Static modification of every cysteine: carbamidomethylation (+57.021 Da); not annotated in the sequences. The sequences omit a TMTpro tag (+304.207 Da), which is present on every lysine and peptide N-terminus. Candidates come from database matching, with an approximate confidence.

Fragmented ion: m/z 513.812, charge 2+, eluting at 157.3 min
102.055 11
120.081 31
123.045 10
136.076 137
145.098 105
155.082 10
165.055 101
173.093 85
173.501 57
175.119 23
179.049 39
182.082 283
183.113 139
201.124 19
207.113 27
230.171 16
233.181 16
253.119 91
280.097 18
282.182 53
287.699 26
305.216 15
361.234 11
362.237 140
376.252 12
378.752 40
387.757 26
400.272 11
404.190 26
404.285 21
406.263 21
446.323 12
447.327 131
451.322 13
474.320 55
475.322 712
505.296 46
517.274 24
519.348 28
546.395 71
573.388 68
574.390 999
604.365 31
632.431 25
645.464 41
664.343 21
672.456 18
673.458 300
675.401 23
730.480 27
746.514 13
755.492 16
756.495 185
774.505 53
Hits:
1. GIVVTAY, 99%
Modified residues: only the fixed ones
Organism: Mus musculus
Specificity: one end was not made by the enzyme
Residues whose order the peaks leave open: none
Labelled peaks: 574.390 (b3); 475.322 (b2); 673.458 (b4); 182.082 (y1); 756.495 (b5-H2O); 362.237 (b1); 183.113 (internal VT-H2O); 136.076 (immonium Y); 447.327 (a2); 145.098 (internal TA-CO); 253.119 (y2); 173.093 (internal TA); 546.395 (a3); 774.505 (b5); 505.296 (parent-NH3++); 645.464 (a4); 201.124 (internal VT); 305.216 (cleaved tag); 746.514 (a5); 155.082 (internal TA-H2O)

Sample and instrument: Species of origin: Mus musculus. The protease here was trypsin. Acquisition details: instrument Orbitrap Fusion, fragmentation HCD.